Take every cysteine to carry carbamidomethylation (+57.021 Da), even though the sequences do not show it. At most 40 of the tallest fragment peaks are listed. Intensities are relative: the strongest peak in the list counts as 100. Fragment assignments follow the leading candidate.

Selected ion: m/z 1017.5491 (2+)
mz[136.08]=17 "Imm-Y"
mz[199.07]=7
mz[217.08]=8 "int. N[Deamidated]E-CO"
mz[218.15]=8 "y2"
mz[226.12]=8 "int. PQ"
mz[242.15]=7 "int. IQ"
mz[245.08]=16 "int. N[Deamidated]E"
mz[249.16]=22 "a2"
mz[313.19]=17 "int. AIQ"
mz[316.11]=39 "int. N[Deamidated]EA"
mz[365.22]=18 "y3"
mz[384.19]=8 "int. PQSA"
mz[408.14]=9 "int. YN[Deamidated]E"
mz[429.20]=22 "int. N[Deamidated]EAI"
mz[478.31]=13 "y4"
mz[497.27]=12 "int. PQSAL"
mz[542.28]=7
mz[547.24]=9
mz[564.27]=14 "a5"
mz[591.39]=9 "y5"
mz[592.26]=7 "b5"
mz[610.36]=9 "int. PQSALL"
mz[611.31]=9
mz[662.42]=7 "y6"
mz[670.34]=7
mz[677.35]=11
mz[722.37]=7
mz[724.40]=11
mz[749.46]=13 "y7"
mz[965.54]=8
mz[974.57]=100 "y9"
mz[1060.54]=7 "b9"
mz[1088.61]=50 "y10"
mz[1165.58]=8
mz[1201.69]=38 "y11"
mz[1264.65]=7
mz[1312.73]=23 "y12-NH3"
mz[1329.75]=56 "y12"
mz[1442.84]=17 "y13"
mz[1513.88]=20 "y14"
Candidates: {"LYN[Deamidated]EAIQLNPQSALLFAK": "probable, 90%"}
Modifications: deamidation on N3
Elemental formula: C94H148N22O28
Mass error: +0.1 ppm
Explained intensity: 87%
Precursor neutral mass: 2033.084 Da
Residues the ladder does not order: L1-E4, P10-Q11, A17-K18

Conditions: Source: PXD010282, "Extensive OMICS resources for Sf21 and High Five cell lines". The study's record names Spodoptera frugiperda and Trichoplusia ni. Conditions of this sample: strain: High Five; material: cells; extract: tryptic peptides, high pH reversed-phase prefractionated; method: MaxQuant Andromeda peak list, HCD FTMS. The digestion used trypsin. Fragments with a clear isotope pattern were recalculated as singly charged ions.